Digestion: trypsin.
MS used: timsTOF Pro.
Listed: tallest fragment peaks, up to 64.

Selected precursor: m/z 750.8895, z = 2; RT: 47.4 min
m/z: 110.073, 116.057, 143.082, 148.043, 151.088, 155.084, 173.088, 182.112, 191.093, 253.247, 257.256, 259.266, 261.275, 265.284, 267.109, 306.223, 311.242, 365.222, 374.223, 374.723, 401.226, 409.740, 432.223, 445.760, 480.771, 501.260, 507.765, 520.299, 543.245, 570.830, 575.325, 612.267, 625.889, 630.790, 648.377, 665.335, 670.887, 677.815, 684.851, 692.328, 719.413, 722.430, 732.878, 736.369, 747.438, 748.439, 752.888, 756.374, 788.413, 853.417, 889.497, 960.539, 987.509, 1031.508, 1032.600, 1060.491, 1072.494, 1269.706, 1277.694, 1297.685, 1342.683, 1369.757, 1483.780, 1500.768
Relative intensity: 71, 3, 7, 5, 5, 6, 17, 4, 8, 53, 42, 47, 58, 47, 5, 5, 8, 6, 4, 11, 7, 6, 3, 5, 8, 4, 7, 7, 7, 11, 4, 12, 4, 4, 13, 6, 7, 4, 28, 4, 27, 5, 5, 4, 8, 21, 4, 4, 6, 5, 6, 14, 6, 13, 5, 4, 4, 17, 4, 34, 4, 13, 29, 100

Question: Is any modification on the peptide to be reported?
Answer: Yes. What should be reported: a TMTpro tag on the N-terminus.

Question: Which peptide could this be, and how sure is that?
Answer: (+304.21)-SQQVAAAAHEAN (98%)

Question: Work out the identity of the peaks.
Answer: precursor = 1500.768, Imm-H = 110.073, b10 = 1297.685, b11^2 = 684.851, b7 = 960.539, y6 = 612.267, b4 = 747.438, b2 = 520.299, b6 = 889.497, y9 = 853.417